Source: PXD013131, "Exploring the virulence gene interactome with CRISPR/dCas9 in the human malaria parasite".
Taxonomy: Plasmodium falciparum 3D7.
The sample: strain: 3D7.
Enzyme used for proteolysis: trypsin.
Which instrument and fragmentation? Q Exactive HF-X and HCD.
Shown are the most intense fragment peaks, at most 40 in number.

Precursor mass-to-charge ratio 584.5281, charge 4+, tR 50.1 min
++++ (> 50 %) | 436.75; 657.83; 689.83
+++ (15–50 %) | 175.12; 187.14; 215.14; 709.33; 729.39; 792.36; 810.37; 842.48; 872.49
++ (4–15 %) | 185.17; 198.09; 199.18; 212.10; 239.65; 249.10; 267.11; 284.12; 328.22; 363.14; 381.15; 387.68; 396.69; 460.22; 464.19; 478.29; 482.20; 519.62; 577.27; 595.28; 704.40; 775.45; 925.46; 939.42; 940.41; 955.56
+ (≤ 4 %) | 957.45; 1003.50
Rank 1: EHNTLNTFPNM[+15.9949]ALNEDFRR (prob. 0.99)
Mods: oxidation on M11 | Molecular formula: C99H151N31O33S | Intensity explained: 62% | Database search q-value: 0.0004 | Species: Plasmodium falciparum | Neutral mass: 2334.083 Da | Residues the ladder does not order: E1-H2, P9-D16, F17-R18
Assigned peaks: [(657.83, "y11-CH4SO++"), (689.83, "y11++"), (187.14, "internal-TL-CO"), (792.36, "b7-H2O+"), (215.14, "internal-TL"), (810.37, "b7+"), (175.12, "y1+"), (709.33, "b6+"), (464.19, "b4-H2O+"), (482.20, "b4+"), (212.10, "internal-PN"), (595.28, "b5+"), (460.22, "y11+++"), (478.29, "y3+"), (267.11, "b2+"), (577.27, "b5-H2O+"), (381.15, "b3+"), (396.69, "b7-H2O++"), (239.65, "y3++"), (249.10, "b2-H2O+"), (363.14, "b3-H2O+"), (940.41, "b8-NH3+"), (957.45, "b8+"), (1003.50, "y8-NH3+")]